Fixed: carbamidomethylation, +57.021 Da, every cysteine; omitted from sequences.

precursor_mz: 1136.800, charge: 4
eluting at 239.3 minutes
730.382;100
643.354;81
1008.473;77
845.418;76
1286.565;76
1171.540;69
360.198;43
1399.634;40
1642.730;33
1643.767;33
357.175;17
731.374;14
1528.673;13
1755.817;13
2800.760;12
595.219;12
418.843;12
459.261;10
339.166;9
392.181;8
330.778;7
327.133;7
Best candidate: KHEAFESDLAAHQDRVEQIAAIAQELNELDYYDSPSVNAR with an M+1 precursor
Estimated probability: 0.85
Close rivals: something unlisted (prob. 0.15)
Modified residues: none
Elemental formula: C196H300N56O69
Monoisotopic mass: 4542.1688 Da
Backbone bonds with an ion: 12 of 39
Neutral mass: 4543.171 Da (M+1 peak)
Stretches of unproven order: K1-E25, P35-S36, N38-R40
What each peak is:
  360.198 y3 +NAR
  459.261 y4 +V
  643.354 y6 +PS
  730.382 y7 +S
  845.418 y8 +D
  1008.473 y9 +Y
  1171.540 y10 +Y
  1286.565 y11 +D
  1399.634 y12 +L
  1528.673 y13 +E
  1642.730 y14 +N
  1755.817 y15 +L
  327.133 int YY
  339.166 int VEQ-H2O
  357.175 int VEQ
  392.181 int LDY

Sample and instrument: Sampled organism(s): Homo sapiens. Sample conditions: material: ectopic endometriotic stromal cells; method: SILAC spike-in standard, Q Exactive LC-MS/MS. The proteins were cleaved with trypsin. Ion dissociation was performed by HCD.